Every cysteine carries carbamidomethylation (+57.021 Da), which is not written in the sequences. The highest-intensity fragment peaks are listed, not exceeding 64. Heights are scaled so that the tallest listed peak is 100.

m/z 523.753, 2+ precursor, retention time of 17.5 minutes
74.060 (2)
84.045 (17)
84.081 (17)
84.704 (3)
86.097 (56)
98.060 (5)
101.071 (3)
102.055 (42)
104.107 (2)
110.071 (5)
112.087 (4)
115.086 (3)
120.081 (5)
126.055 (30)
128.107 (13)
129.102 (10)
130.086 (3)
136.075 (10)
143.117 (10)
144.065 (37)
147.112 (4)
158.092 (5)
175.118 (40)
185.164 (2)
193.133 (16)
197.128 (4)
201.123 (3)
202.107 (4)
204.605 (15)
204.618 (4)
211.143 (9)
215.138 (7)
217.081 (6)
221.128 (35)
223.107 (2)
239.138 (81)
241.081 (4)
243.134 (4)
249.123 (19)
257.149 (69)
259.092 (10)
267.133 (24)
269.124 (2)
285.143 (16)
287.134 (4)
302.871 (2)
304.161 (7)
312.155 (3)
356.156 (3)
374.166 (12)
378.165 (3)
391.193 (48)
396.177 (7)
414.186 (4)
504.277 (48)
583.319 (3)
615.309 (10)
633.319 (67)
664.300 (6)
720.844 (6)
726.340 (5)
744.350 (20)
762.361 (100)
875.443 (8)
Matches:
1. [+42.0106]-ELEEISER, 45%
2. [+42.0106]-ELEELSER, 45%
Neutral mass: 1045.491 Da
What each peak is for the leading candidate: immonium E-H2O 84.045, immonium L/I 86.097, immonium E 102.055, immonium R-NH3 112.087, a1 144.065, y1-NH3 158.092, y1 175.118, internal IS 201.123, internal LE-CO 215.138, internal SE 217.081, internal EE-H2O 241.081, internal LE 243.134, a2 257.149, internal EE 259.092, b2-H2O 267.133, b2 285.143, y2-NH3 287.134, y2 304.161, y3-NH3 374.166, y3 391.193, b3-H2O 396.177, b3 414.186, y4 504.277, y5-H2O 615.309, y5 633.319, y6-H2O 744.350, y6 762.361, y7 875.443

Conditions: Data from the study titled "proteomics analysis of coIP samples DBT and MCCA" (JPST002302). The material is from Mus musculus. Experimental condition: treatment: anti-MCCA antibody pull-down. Digest: trypsin. Peptides were fragmented with HCD and the spectra were recorded on Q Exactive.